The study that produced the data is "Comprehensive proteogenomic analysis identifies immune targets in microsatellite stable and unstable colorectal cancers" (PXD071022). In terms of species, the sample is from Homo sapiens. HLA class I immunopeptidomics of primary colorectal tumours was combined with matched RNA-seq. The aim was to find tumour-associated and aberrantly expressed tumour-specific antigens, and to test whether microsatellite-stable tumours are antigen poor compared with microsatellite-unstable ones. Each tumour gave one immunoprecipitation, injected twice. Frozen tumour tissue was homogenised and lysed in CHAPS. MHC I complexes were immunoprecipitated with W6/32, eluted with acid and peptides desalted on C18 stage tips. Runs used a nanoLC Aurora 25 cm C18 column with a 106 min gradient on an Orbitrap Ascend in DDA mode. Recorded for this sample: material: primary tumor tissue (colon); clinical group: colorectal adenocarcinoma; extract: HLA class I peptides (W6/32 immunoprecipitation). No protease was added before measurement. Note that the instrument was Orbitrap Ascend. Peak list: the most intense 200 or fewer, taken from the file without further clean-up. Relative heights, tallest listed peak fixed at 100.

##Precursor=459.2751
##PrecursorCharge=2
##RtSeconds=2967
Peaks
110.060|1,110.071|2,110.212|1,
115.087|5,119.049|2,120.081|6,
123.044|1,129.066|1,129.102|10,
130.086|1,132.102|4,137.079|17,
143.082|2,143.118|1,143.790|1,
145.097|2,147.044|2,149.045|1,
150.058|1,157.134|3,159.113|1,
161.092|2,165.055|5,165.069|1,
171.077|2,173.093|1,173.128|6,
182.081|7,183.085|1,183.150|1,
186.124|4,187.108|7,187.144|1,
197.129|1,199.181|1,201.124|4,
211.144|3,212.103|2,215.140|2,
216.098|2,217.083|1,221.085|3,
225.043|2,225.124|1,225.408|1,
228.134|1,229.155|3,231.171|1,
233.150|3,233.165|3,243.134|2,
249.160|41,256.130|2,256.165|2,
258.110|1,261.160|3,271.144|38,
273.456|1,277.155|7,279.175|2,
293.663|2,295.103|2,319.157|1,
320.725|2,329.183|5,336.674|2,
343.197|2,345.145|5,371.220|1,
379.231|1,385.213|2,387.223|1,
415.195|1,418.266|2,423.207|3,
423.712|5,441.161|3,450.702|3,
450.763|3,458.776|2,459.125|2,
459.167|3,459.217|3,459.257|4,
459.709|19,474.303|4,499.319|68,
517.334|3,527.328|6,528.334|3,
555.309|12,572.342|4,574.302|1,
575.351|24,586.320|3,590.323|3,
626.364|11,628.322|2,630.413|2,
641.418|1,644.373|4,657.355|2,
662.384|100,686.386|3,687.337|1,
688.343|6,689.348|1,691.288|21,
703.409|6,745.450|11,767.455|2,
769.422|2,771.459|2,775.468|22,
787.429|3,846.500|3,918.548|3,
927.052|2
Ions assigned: 115.087 -> a2, 132.102 -> y1, 143.082 -> b2, 231.171 -> y2, 256.165 -> b3, 279.175 -> y5-H2O^2, 343.197 -> b4, 379.231 -> y7-H2O^2, 385.213 -> b8-NH3^2, 450.763 -> prec-NH3^2, 474.303 -> y4, 575.351 -> y5, 644.373 -> y6-H2O, 662.384 -> y6, 769.422 -> b8-NH3, 775.468 -> y7, 846.500 -> y8
Proposed peptide: AAISTSRVL (confidence 0.99)
Modified residues: none; Molecular formula: C39H72N12O13; Calculated mass: 916.5342 Da; Error: +1.6 ppm; Intensity explained: 28%; Bonds covered: 7 of 8; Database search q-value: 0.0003; Taxon: Homo sapiens; Measured neutral mass: 916.536 Da; Residues the ladder does not order: S6-R7